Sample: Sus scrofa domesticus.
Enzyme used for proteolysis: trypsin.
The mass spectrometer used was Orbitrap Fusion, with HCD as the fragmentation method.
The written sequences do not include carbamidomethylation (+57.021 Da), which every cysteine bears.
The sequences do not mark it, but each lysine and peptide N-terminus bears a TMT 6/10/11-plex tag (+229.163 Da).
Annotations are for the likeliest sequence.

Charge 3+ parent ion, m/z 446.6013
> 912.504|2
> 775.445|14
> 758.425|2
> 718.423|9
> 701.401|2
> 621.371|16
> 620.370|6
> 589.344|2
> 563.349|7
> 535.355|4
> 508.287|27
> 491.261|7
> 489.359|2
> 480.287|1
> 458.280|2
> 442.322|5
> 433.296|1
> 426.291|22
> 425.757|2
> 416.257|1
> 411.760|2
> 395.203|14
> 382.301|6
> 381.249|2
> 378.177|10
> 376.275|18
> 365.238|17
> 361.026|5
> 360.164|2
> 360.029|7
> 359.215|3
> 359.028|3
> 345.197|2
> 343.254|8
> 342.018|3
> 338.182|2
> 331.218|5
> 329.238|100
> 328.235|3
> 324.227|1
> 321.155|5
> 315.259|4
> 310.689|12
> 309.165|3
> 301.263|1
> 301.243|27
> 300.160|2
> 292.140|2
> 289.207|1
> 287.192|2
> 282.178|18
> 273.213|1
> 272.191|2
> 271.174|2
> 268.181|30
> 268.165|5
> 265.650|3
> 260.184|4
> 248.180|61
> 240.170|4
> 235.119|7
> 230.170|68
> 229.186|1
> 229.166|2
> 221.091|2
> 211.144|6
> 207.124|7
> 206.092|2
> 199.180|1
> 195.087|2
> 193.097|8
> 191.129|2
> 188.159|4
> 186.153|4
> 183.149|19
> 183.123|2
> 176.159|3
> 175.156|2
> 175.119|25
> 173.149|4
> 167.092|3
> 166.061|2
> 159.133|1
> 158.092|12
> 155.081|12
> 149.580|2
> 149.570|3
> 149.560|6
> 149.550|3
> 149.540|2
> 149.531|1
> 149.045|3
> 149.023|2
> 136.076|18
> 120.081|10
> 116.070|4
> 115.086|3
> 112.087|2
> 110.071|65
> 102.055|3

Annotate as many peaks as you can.
Imm-H = 110.071, Imm-R-NH3 = 112.087, Imm-Y = 136.076, internal GP = 155.081, y1-NH3 = 158.092, internal HG-CO = 167.092, y1 = 175.119, internal PI-CO = 183.149, internal GY-CO = 193.097, internal HG = 195.087, internal PH-CO = 207.124, internal PI = 211.144, internal GY = 221.091, whole tag = 230.170, internal PH = 235.119, internal GPI = 268.165, b3++ = 282.178, internal PHG = 292.140, a1 = 301.243, b4++ = 310.689, y2-NH3 = 321.155, internal PIL = 324.227, b1 = 329.238, y2 = 338.182, b5++ = 359.215, y3-NH3 = 378.177, internal GPIL = 381.249, y3 = 395.203, b2 = 426.291, y4-NH3 = 491.261, y4 = 508.287, a3 = 535.355, b3 = 563.349, b4 = 620.370, y5 = 621.371, y6-NH3 = 701.401, y6 = 718.423, y7-NH3 = 758.425, y7 = 775.445, y8 = 912.504

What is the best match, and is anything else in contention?
VPHGPILGYR, 99%

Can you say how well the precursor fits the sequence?
That is an error of +0.2 ppm, since the calculated m/z is 446.6012.